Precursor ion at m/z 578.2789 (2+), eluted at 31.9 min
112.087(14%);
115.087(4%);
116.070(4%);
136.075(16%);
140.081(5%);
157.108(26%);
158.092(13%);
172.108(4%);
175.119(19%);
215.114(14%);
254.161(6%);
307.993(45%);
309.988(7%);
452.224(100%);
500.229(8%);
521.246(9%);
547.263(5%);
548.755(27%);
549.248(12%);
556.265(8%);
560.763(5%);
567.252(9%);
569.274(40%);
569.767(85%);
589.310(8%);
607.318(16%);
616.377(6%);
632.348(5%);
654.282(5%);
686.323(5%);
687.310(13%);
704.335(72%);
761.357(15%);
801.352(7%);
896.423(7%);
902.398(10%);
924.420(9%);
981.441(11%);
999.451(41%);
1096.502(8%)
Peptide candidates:
- RPTFSN(deam)GYGR: 0.99
Precursor error: -3.1 ppm; Share of listed intensity explained: 77%; Cleavages seen: 9 of 9; Residues the ladder does not order: none
Fragment assignments: y1 = 175.119 | y4 = 452.224 | y5 = 567.252 | y6 = 654.282 | y7 = 801.352 | y8 = 902.398 | y9 = 999.451 | y9^2 = 500.229 | b2 = 254.161 | b5 = 589.310 | b6 = 704.335 | b7 = 761.357 | b8 = 924.420 | b9 = 981.441 | y1-H2O = 157.108 | y1-NH3 = 158.092 | y2-NH3 = 215.114 | b6-H2O = 686.323 | b6-NH3 = 687.310 | a8 = 896.423 | p-H2O^2 = 569.274 | p-NH3^2 = 569.767 | imm R-NH3 = 112.087 | imm Y = 136.075

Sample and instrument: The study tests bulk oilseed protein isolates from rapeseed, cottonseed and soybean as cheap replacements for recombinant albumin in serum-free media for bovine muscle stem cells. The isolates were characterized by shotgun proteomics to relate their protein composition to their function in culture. Sample conditions: organism: Glycine max; material: soybean protein isolate; extract: alkaline extraction, acid precipitation, soluble at pH 7.2, ultrafiltration 3 kDa. Enzymatic digestion was performed using trypsin. Measured on Orbitrap Exploris 480 (HCD).